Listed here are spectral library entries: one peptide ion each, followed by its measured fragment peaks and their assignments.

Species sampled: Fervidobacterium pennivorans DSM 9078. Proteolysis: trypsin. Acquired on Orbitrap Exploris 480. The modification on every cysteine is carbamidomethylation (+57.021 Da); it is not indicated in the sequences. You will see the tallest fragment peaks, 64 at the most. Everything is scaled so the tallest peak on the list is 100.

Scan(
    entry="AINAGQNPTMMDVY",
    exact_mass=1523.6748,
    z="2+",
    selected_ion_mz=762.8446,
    mzs=[173.13,734.38,136.08,159.09,233.13,129.10,182.08,576.21,157.13,299.17,389.18,226.54,186.09,261.12,187.11,247.07,120.08,669.33,1209.58,175.12,185.13,216.10,165.05,652.30,130.07,312.13,1238.62,201.12,281.15,875.48,378.11,690.25,292.13,181.10,158.09,850.41,155.08,425.22,330.14,200.14,229.09,183.11,215.10,226.57,1038.52,128.11,228.13,849.43,1005.52,555.29,1167.59,147.11,370.21,867.43,691.35,371.17,998.47,745.36,485.21,254.15,285.16,832.39,876.47,1006.51],
    intensities=[100,85,73,59,45,41,37,36,33,28,28,26,24,24,24,21,21,20,20,19,18,18,18,18,17,16,16,15,14,14,14,13,13,13,12,12,11,11,11,11,11,11,11,10,10,10,10,10,9,9,9,9,9,9,9,9,8,8,8,8,8,8,8,7],
    ann=["","","immonium Y","","","","y1","internal PTMMD","a2","b3","","","","","","","","b7","","","b2","","","b7-NH3","","","","","y2","","internal MMD","","","","","b9-NH3","","","","","","","","","","","","b9-H2O","","b6","","","b4","b9","","internal NAGQ","b10","","","","","","",""]
)
Reliability: firm, 99%

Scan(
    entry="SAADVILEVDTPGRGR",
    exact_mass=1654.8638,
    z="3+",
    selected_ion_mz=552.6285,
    mzs=[131.08,120.08,219.15,159.08,157.13,606.84,550.30,129.10,322.18,749.40,857.48,226.55,989.49,247.14,185.13,173.13,758.41,713.88,656.37,201.12,545.30,136.08,902.50,805.37,345.14,644.37,1065.48,286.14,643.36,504.23,240.13,429.23,493.75,272.17,529.26,775.39,741.37,359.20,432.22,840.44,230.11,214.12,876.41,175.12,780.35,279.13,343.19,300.17,416.21,665.32,890.45,199.18,969.47,270.16,597.29,258.14,191.12,215.10,185.16,227.17,444.21,147.11,229.12,243.13],
    intensities=[100,95,80,78,69,65,57,51,49,48,47,46,45,43,39,38,36,34,33,29,26,24,23,22,22,21,21,20,19,19,18,18,17,15,15,15,14,14,14,14,13,13,13,13,13,12,12,12,11,11,11,11,11,11,10,10,10,9,9,9,9,9,9,8],
    ann=["a2","","","b2","","y11++","y10++","","y6++","y14++","","","","","","","","y13++","y12++","","","","","","b4","","","internal ADV","y6","","","y8++","y9++","","","","","","","y8-NH3","b3","","","y1","","","","","a5","","","","y9-NH3","","","","","","","","b5","","",""]
)
Reliability: firm, 99%

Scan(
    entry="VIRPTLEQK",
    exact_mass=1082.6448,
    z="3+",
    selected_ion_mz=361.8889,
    mzs=[129.10,272.17,175.12,492.80,226.55,147.11,710.42,371.24,156.08,130.09,312.71,185.16,436.26,120.08,136.08,258.14,226.12,253.17,741.36,231.10,838.48,597.34,742.39,203.10,255.15,240.13,257.16,484.29,581.38,143.12,470.31,682.43,212.16,386.21,303.14,158.09,553.27,371.19,270.19,468.29,715.40,624.31,212.10,340.16,608.31,439.23,157.13,275.17,212.14,839.47,136.59,558.29,553.37,567.36,512.80,184.11,813.45,322.19,435.24,209.09,171.11,129.07,254.16,725.39],
    intensities=[100,70,48,44,42,36,31,27,23,21,21,21,20,19,19,19,16,16,15,13,12,12,12,12,11,11,11,11,10,10,9,9,9,9,8,8,8,8,8,8,8,8,8,7,7,7,7,7,6,6,6,6,6,6,6,6,5,5,5,5,5,5,5,5],
    ann=["y1-H2O","","","y8++","","y1","","","","y1-NH3","","a2","y7++","","","y2-NH3","","","","","","","","","","","y2-H2O","y8-NH3++","","","","","","y3-H2O","","","","","","internal IRPT","y6","","","","","","","y2","","","","","","b5","","","","","","","","","",""]
)
Reliability: firm, 99%

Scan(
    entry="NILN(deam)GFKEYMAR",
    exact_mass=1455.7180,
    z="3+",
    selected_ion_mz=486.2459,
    mzs=[120.08,129.10,200.14,267.15,310.15,156.08,558.76,217.08,669.30,245.13,253.13,226.54,409.22,540.26,189.09,295.14,547.32,136.08,797.39,639.29,468.26,226.57,750.32,458.28,501.25,556.25,155.12,175.12,358.21,217.13,615.30,183.11,242.19,814.32,197.13,141.10,235.12,183.15,492.26,703.28,511.22,215.14,228.14,767.34,387.20,660.40,575.29,382.18,346.14,493.21,377.19,686.33,210.16,242.15,550.25,364.16,1001.48,244.17,650.29,549.75,207.11,129.07,1116.51,704.29],
    intensities=[100,38,21,19,16,13,12,12,10,9,7,7,7,7,7,6,6,6,6,6,6,5,5,5,5,5,5,5,4,4,4,4,4,4,3,3,3,3,3,3,3,3,3,3,3,3,3,2,2,2,2,2,2,2,2,2,2,2,2,2,2,2,2,2],
    ann=["immonium F","","a2","","","","y9++","","y5","","","","","y4","","","","immonium Y","y6","","","","","","y8++","","","y1","","","y10++","","","","","","","","","","","","b2","","","","","","","","y3","","","","y9-NH3++","","y8","","","y9-H2O++","","","y9",""]
)
Reliability: firm, 99%

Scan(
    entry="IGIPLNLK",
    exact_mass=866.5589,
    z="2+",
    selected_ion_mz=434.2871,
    mzs=[584.38,120.08,175.12,325.19,129.10,754.48,226.56,171.11,374.24,267.15,292.69,147.11,261.16,233.16,211.14,438.27,487.32,136.08,767.42,574.36,418.24,143.12,357.21,200.14,210.95,410.28,130.09,201.12,183.15,567.36,226.53,228.14,400.24,260.20,482.28,173.13,271.18,272.13,612.31,369.20,721.43,697.46,417.19,143.08,232.14,158.09,229.15,226.12,254.16,263.14,133.96,195.11,629.15,339.20,244.13],
    intensities=[100,90,43,39,31,26,23,21,21,18,17,16,15,12,12,12,11,11,11,11,10,10,9,9,8,8,8,8,7,7,7,7,6,6,6,6,5,5,5,5,5,4,4,4,4,4,4,4,4,4,3,3,3,3,3],
    ann=["y5","","","internal PLN","y1-H2O","y7","","b2","y3","","y5++","y1","","","","internal IPLN","y4","","","","","a2","y3-NH3","","","","y1-NH3","","","y5-NH3","","","","y2","","","","","","","","y6","","","","","","","","","","","","",""]
)
Reliability: firm, 99%

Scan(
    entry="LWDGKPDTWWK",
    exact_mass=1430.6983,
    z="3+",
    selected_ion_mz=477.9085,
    mzs=[129.10,832.40,159.09,141.10,186.12,147.11,130.07,272.18,333.19,130.09,120.08,132.08,136.08,187.09,283.14,620.32,170.06,226.54,566.77,314.14,500.22,226.57,1017.52,470.21,658.30,659.81,472.22,686.30,285.09,735.34,1132.54,416.71,300.17,185.17,196.11,199.18,986.43,814.39,301.15,800.37,175.12,519.28,302.11,442.21,215.14,158.06,201.12,534.35,482.20,365.19,213.09,651.81,671.40,513.24,316.17,213.16,173.13,480.75,434.54,288.17,288.13,296.12,509.76,509.26],
    intensities=[100,63,60,54,21,19,18,17,16,14,14,12,11,11,10,10,9,8,8,7,7,6,6,6,5,5,5,5,5,5,5,5,4,4,4,4,4,4,4,4,4,3,3,3,3,3,3,3,3,3,3,3,3,3,3,3,2,2,2,2,2,2,2,2],
    ann=["y1-H2O","y6","immonium W","","","y1","","a2","y2","y1-NH3","","","","","","y4","","","y9++","internal PDT","internal PDTW","","y8","","","y10++","b4","internal PDTWW","","y5","y9","y6++","b2","","","","","y6-H2O","internal DGK","","","y3","","","","","","","","","","","","","y2-NH3","","","y7++","","","","internal PDT-H2O","y8++ isotope","y8++"]
)
Reliability: firm, 99%